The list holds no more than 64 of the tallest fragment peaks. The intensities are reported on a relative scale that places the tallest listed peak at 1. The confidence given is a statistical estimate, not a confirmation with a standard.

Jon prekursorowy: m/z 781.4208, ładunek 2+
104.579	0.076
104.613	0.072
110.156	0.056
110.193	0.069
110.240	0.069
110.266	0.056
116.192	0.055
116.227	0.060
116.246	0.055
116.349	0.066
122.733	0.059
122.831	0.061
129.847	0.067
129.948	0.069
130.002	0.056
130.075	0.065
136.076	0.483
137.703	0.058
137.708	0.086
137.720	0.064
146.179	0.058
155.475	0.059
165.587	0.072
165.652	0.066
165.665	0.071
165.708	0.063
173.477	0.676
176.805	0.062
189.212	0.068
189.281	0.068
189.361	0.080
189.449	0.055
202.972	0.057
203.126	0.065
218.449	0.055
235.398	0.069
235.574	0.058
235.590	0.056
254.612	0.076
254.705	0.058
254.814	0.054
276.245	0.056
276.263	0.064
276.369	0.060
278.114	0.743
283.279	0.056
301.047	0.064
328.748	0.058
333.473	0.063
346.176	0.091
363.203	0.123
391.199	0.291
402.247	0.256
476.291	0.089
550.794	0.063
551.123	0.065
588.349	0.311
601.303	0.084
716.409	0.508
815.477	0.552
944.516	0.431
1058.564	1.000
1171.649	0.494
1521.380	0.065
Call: GGYLLNEVQSVNLR
Est. probability: 99%
Error: +0.7 ppm; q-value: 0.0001; Measured neutral mass: 1560.827 Da
Ion assignments:
402.247  y3
588.349  y5
716.409  y6
815.477  y7
944.516  y8
1058.564  y9
1171.649  y10
278.114  b3
391.199  b4
601.303  b6-NH3
363.203  a4
136.076  imm. Y

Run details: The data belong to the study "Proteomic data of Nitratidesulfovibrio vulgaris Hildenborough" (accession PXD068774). Sample organism: Nitratidesulfovibrio vulgaris str. Hildenborough. Sample conditions: strain: Hildenborough DSM 644; material: whole cell pellet; treatment: no sulfamethoxazole; dose: 0 µM; medium: hydrogen, acetate, sulfate; time: day 31, late stationary phase; extract: tryptic digest of crude extract. The protease used was trypsin. Spectra from Orbitrap Fusion, fragmentation method HCD.